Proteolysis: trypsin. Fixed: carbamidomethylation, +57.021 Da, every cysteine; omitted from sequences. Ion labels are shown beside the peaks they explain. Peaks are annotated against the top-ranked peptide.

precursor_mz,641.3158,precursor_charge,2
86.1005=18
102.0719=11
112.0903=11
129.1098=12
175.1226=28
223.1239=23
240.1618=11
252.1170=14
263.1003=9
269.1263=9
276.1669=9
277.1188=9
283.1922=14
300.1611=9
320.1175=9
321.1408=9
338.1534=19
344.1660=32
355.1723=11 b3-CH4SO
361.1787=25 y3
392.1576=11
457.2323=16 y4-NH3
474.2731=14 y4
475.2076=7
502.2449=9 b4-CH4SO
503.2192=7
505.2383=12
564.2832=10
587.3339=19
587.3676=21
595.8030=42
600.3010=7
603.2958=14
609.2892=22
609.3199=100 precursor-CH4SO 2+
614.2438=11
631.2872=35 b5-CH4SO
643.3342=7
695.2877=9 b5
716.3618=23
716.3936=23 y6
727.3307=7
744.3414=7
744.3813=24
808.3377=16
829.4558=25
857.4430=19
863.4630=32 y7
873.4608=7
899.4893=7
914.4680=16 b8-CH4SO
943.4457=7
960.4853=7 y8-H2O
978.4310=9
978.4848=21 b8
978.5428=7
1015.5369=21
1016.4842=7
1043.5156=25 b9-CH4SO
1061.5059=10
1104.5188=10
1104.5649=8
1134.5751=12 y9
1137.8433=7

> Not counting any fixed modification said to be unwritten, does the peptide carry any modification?
Yes. The peptide carries the following: oxidation on M1.

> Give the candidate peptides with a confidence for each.
1. M[Oxidation]RDFELIGER, 99%

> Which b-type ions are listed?
b5 and b8.

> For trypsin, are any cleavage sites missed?
The missed-cleavage count is 1, with no cut after R2.

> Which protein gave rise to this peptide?
Proline--tRNA ligase (proS, P56124, Helicobacter pylori), residues 524 to 533.